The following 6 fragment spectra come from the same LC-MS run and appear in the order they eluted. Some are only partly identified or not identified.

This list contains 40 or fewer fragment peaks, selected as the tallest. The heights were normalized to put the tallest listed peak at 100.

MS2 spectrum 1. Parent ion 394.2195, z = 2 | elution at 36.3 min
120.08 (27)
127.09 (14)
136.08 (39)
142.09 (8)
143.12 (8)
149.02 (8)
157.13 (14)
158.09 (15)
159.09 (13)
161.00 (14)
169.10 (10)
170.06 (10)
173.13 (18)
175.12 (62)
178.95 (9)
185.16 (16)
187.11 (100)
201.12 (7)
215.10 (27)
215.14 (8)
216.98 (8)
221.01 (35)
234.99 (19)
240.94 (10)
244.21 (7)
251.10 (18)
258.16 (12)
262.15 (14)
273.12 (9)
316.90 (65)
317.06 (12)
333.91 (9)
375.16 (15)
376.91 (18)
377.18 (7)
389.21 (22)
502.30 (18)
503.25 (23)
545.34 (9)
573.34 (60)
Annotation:
175.12 → y1
389.21 → y3
502.30 → y4
573.34 → y5
215.10 → b2
158.09 → y1-17
273.12 → y2-17
187.11 → a2
Call: DVAIVDR
Chance of being right: 0.35
Other contenders: DVALVDR 0.35
I/L variants: identical fragment masses.

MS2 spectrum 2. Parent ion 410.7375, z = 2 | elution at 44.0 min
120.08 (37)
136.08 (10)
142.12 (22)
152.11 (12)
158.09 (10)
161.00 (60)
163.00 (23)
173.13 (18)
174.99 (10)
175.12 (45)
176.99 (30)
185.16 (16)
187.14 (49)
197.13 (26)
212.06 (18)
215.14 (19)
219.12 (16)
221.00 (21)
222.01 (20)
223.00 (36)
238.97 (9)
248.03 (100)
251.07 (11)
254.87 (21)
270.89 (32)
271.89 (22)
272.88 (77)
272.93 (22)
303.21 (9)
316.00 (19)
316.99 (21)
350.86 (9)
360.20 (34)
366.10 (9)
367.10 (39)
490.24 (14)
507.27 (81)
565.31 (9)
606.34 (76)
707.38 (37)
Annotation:
175.12 → y1
360.20 → y3
507.27 → y4
606.34 → y5
707.38 → y6
215.14 → b2
158.09 → y1-17
490.24 → y4-17
197.13 → b2-18
187.14 → a2
120.08 → immonium F
Call: LTVFGQR
Chance of being right: 0.90
Other contenders: nothing close

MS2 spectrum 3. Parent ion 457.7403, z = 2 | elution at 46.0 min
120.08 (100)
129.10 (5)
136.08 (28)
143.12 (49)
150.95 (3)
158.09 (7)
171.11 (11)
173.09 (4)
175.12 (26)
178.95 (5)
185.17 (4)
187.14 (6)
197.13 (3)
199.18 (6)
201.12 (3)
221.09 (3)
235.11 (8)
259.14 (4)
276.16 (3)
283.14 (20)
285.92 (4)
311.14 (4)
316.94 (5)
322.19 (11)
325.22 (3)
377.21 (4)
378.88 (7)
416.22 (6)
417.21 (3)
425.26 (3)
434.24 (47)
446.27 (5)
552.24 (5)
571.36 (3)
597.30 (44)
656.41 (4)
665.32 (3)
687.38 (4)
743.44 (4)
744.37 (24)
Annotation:
175.12 → y1
276.16 → y2
377.21 → y3
434.24 → y4
597.30 → y5
744.37 → y6
171.11 → b2
158.09 → y1-17
259.14 → y2-17
416.22 → y4-18
417.21 → y4-17
143.12 → a2
283.14 → internal-FY-28
311.14 → internal-FY
120.08 → immonium F
136.08 → immonium Y
Call: GLFYGTTR
Chance of being right: 0.98
Other contenders: nothing close

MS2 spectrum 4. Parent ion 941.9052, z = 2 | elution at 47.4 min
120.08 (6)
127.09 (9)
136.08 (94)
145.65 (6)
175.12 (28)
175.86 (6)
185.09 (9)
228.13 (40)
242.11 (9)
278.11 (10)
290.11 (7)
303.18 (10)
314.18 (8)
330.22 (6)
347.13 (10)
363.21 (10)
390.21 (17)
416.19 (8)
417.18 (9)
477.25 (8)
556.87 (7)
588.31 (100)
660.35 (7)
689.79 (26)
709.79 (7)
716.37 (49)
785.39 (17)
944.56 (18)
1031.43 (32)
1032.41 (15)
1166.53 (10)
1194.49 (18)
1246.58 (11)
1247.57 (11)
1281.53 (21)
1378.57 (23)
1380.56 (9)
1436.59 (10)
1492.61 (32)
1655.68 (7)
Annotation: no ion series assigned
Call: unidentified

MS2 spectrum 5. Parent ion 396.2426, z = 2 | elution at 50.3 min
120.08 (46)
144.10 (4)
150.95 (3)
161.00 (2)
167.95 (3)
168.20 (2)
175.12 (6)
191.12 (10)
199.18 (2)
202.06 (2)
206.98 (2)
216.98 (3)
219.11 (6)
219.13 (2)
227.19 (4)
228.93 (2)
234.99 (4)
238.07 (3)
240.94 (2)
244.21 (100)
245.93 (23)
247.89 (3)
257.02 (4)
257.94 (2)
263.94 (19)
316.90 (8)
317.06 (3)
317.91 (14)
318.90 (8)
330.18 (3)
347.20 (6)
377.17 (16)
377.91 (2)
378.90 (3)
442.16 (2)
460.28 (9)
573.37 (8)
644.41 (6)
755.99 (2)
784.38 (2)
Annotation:
175.12 → y1
347.20 → y3
460.28 → y4
573.37 → y5
644.41 → y6
219.11 → b2
330.18 → y3-17
191.12 → a2
120.08 → immonium F
Call: FAIITAR
Chance of being right: 0.90
Other contenders: nothing close

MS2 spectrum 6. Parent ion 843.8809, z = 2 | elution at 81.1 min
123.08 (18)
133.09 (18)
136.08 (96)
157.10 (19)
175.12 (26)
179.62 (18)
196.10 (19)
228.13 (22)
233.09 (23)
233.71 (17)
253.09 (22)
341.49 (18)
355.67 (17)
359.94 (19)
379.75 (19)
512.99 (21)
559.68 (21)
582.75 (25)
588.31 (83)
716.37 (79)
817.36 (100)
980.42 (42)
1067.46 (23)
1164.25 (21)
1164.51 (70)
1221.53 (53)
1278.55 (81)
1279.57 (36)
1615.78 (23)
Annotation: no ion series assigned
Call: no confident match

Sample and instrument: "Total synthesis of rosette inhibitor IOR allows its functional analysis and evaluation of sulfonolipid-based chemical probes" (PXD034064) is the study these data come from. Enzyme used for proteolysis: trypsin.